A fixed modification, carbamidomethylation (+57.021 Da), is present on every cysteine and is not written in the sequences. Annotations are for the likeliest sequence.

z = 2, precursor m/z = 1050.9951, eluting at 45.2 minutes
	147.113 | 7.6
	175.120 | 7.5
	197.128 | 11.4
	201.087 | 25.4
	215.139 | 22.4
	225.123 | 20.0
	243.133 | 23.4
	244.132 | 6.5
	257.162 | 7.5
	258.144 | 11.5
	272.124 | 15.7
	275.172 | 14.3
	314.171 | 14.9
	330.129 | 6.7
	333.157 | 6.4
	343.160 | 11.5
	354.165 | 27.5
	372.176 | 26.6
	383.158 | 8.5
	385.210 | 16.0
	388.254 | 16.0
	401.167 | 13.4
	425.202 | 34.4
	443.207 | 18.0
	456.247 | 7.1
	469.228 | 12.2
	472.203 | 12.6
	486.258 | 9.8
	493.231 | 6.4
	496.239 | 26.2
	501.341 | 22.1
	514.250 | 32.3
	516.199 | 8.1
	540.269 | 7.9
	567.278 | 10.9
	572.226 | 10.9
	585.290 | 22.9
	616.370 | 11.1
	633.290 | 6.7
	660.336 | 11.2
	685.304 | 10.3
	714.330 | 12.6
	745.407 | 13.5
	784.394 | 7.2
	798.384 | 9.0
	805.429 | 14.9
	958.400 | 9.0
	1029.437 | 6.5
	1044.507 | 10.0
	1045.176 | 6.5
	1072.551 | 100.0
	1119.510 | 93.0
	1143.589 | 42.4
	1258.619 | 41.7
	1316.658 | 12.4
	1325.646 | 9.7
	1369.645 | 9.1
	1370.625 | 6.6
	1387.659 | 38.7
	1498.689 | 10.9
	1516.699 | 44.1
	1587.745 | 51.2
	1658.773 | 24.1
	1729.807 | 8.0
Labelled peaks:
147.113: y1 +K
275.172: y2 +Q
388.254: y3 +I
501.341: y4 +L
616.370: y5 +D
745.407: y6 +E
1072.551: y9 +PTE
1143.589: y10 +A
1258.619: y11 +D
1387.659: y12 +E
1516.699: y13 +E
1587.745: y14 +A
1658.773: y15 +A
1729.807: y16 +A
243.133: b2 +EL
372.176: b3 +E
514.250: b5 +AA
585.290: b6 +A
714.330: b7 +E
958.400: b9 +ED
1029.437: b10 +A
257.162: y2-H2O
258.144: y2-NH3
1369.645: y12-H2O
1370.625: y12-NH3
1498.689: y13-H2O
225.123: b2-H2O
354.165: b3-H2O
425.202: b4-H2O
496.239: b5-H2O
567.278: b6-H2O
215.139: a2
486.258: a5
201.087: int EA
272.124: int EAA
314.171: int LEA
330.129: int AEE
343.160: int EAAA
385.210: int LEAA
401.167: int AAEE
685.304: int PTEEDL
Best hit: ELEAAAEEDAPTEEDLIQK
Assignment confidence: very strong
Other contenders: none
Modified residues: none | Chemical formula: C88H141N21O38 | Theoretical neutral mass: 2099.9746 Da | Precursor error: +0.5 ppm | Bond coverage: 15 of 18 | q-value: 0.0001 | Order not shown by the fragments: E1-L2, P11-E13

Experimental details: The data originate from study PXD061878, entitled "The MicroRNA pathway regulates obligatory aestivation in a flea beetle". Sample organism: Psylliodes chrysocephalus. Sample details: material: whole body, adult females (pool of 4). Cleaved with trypsin. Setup: Q Exactive, HCD.